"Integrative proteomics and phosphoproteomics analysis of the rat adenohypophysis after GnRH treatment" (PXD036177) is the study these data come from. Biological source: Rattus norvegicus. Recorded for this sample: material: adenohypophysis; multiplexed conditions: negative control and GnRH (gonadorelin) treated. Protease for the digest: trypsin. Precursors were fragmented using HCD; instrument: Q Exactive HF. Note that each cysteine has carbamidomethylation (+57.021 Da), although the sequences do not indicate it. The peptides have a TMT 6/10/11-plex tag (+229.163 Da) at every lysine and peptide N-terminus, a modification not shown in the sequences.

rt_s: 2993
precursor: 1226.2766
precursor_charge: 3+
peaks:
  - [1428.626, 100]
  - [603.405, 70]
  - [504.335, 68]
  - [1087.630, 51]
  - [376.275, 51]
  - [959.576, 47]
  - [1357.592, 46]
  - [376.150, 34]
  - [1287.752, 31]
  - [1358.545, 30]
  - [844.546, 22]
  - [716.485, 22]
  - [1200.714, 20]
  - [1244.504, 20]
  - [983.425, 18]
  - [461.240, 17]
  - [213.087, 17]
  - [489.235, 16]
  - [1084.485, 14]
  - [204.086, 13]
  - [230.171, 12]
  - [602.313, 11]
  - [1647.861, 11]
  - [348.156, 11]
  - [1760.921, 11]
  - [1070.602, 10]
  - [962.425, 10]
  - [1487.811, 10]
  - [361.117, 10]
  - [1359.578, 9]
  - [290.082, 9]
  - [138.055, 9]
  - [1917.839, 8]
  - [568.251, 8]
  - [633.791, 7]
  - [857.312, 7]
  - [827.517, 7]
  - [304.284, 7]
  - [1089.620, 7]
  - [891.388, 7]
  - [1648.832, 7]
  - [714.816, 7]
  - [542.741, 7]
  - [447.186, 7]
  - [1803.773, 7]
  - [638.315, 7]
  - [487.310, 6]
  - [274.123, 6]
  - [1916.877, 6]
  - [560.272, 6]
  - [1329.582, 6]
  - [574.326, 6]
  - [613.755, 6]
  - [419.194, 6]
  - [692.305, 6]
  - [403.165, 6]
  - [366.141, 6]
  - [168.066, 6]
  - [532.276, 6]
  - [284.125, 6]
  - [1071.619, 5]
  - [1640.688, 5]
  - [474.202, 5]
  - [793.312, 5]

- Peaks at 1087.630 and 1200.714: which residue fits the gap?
  The residue matching the gap of 113.084 is leucine or isoleucine (L/I), residue mass 113.084.

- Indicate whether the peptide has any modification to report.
  Negative.

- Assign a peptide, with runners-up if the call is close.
  YMNCGQTCIAPDYILCEASLQDQIVQK
Probability correct: 99%

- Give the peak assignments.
  213.087: int(PD)
230.171: cleaved tag
274.123: int(CI)
284.125: int(APD)
290.082: int(CE)
361.117: int(CEA)
376.150: int(PDY)
376.275: y(1)
403.165: int(LCE)
447.186: int(APDY)
474.202: int(LCEA)
487.310: y(2)-NH3
489.235: int(PDYI)
504.335: y(2)
603.405: y(3)
638.315: b(3)
716.485: y(4)
827.517: y(5)-NH3
844.546: y(5)
959.576: y(6)
983.425: b(6)
1070.602: y(7)-NH3
1084.485: b(7)
1087.630: y(7)
1200.714: y(8)
1244.504: b(8)
1287.752: y(9)
1357.592: b(9)
1428.626: b(10)
1487.811: y(11)
1640.688: b(12)
1647.861: y(12)
1760.921: y(13)
1803.773: b(13)
1916.877: b(14)